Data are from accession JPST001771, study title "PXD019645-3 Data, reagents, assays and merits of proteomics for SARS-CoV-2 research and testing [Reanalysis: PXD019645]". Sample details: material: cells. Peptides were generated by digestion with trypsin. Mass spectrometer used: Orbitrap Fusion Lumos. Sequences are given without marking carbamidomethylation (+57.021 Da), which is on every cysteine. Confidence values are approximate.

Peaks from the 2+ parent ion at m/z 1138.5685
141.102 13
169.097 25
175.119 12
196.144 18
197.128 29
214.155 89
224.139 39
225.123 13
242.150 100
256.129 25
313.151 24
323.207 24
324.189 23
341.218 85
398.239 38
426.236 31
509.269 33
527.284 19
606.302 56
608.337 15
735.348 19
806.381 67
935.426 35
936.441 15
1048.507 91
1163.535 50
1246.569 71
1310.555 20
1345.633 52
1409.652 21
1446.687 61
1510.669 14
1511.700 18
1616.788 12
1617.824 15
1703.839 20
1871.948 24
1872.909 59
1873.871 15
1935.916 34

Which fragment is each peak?
175.119 y1 +R, 606.302 y5, 735.348 y6 +E, 806.381 y7 +A, 935.426 y8 +E, 1048.507 y9 +L, 1163.535 y10 +D, 1935.916 y18, 242.150 b2 +QL, 341.218 b3 +V, 1246.569 y11-64, 1345.633 y12-64, 1446.687 y13-64, 1616.788 y15-64, 224.139 b2-18, 225.123 b2-17, 323.207 b3-18, 324.189 b3-17, 214.155 a2, 141.102 internal PA-28, 169.097 internal PA, 197.128 internal VP, 256.129 internal PAS, 313.151 internal PASG, 426.236 internal PASGL, 527.284 internal PASGLT

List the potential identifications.
QLVPASGLTVM[+15.9949]DLEAEGTCLR 0.99